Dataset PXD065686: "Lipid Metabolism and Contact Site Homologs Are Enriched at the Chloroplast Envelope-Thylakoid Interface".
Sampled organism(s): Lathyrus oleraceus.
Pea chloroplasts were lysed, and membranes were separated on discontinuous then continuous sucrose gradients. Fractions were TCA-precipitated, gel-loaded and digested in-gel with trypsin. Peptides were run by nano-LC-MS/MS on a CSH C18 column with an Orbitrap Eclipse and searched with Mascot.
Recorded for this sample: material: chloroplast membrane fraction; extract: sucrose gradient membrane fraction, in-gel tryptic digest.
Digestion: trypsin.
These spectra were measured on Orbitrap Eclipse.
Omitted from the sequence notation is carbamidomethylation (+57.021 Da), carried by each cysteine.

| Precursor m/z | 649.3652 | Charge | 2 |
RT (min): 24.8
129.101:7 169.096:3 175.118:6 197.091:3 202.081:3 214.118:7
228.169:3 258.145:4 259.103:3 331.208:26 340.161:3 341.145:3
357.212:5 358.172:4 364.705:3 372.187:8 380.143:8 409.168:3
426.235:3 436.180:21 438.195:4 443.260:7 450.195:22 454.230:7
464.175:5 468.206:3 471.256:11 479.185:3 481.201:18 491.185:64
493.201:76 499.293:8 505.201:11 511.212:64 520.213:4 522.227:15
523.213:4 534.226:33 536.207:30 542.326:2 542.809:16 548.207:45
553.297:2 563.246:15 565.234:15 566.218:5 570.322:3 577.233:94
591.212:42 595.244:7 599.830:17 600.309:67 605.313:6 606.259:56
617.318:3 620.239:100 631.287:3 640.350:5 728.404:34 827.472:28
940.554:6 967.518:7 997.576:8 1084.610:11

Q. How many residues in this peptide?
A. It has 13 residues.

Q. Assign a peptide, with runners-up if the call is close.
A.
1) VNSGLVKPGDVGR (very high, 99%)

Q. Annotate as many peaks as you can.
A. 175.118 y(1), 331.208 y(3), 600.309 y(6), 728.404 y(7), 364.705 y(7)^2, 827.472 y(8), 940.554 y(9), 997.576 y(10), 499.293 y(10)^2, 1084.610 y(11), 542.809 y(11)^2, 599.830 y(12)^2, 214.118 b(2), 358.172 b(4), 471.256 b(5), 570.322 b(6), 967.518 b(10), 197.091 b(2)-NH3, 340.161 b(4)-H2O, 341.145 b(4)-NH3, 454.230 b(5)-NH3, 553.297 b(6)-NH3, 443.260 a(5), 542.326 a(6), 258.145 int(SGL), 259.103 int(NSG), 357.212 int(SGLV), 372.187 int(NSGL)

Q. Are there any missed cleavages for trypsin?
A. Missed cleavages: none.

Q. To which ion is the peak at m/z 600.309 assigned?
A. Ion: y(6). m/z: 600.309. Corresponds to the last 6 residues (PGDVGR), charge 1+.

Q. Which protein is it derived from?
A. Chlororespiratory reduction 42 (KIW84_053218, A0A9D5AIH4, Pisum sativum), residues 80 to 92.

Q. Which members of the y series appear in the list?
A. y1, y3, y6, y7, y8, y9, y10, y11 and y12.